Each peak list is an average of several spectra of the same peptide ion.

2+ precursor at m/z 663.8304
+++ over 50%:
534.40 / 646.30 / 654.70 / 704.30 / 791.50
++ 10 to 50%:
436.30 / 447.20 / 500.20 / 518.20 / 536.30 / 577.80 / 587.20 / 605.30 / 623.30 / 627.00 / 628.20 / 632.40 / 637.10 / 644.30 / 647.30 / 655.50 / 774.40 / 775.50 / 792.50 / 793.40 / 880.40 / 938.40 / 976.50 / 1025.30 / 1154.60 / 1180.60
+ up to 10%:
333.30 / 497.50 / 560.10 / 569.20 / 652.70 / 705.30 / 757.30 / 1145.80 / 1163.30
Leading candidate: ATESFSGLSNSVK [0.99]
Modified residues: none
Elemental formula: C56H91N15O22
Monoisotopic mass: 1325.6463 Da
Bond coverage: 9 of 12
Source protein: Protein transport protein sft1 (sft1, Q09730)
Taxon: Schizosaccharomyces pombe
Assigned peaks: 333.30: y3; 447.20: y4; 518.20: b5-H2O; 534.40: y5; 536.30: b5; 577.80: y11 2+; 605.30: b6-H2O; 623.30: b6; 654.70: prec-H2O 2+; 704.30: y7; 705.30: y7 iso1; 774.40: y8-NH3; 775.50: b8-H2O; 791.50: y8; 792.50: y8 iso1; 880.40: b9; 938.40: y9; 976.50: b10-H2O; 1025.30: y10; 1154.60: y11; 1180.60: b12

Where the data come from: Organism of origin: Schizosaccharomyces pombe. Which fragmentation method? CID. Fragment masses are of low resolution, good to about 0.5 m/z.